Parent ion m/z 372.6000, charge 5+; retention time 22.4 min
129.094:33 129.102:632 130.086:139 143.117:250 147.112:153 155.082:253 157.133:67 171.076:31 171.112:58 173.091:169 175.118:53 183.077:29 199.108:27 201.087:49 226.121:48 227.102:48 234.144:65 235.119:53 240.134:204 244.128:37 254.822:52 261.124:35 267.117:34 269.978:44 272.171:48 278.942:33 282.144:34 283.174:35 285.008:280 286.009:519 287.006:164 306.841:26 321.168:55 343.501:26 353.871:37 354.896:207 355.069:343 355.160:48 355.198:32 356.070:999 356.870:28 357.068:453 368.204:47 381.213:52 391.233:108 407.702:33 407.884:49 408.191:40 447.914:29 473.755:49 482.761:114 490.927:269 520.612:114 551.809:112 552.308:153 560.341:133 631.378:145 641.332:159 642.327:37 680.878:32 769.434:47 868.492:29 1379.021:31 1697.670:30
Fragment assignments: 147.112 -> y1+ +K | 234.144 -> y2+ +S | 381.213 -> y3+ +F | 641.332 -> y5+ +PY | 321.168 -> y5++ | 769.434 -> y6+ +K | 868.492 -> y7+ +V | 551.809 -> y9++ +PH | 368.204 -> y9+++ | 520.612 -> y13+++ | 201.087 -> b2+ +EA | 129.102 -> y1-H2O+ | 130.086 -> y1-NH3+ | 183.077 -> b2-H2O+ | 282.144 -> b3-H2O+ | 173.091 -> a2+ | 552.308 -> y9++ isotope
Best candidate: EAVAEEKPHVKPYFSK
Reliability: 0.99
Mods: none | Monoisotopic mass: 1857.9625 Da | Protein match: Myosin light chain kinase, smooth muscle (MYLK, Q15746) | Position in protein: 1798-1813 | Order not shown by the fragments: E1-A2, A4-K7, P8-H9, P12-Y13

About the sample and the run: The material is from Homo sapiens. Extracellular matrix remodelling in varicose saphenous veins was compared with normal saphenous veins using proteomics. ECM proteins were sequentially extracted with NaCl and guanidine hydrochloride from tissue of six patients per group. Experimental condition: material: saphenous vein tissue; clinical group: varicose vein; extract: 4 M guanidine hydrochloride extract. Fragmentation = HCD.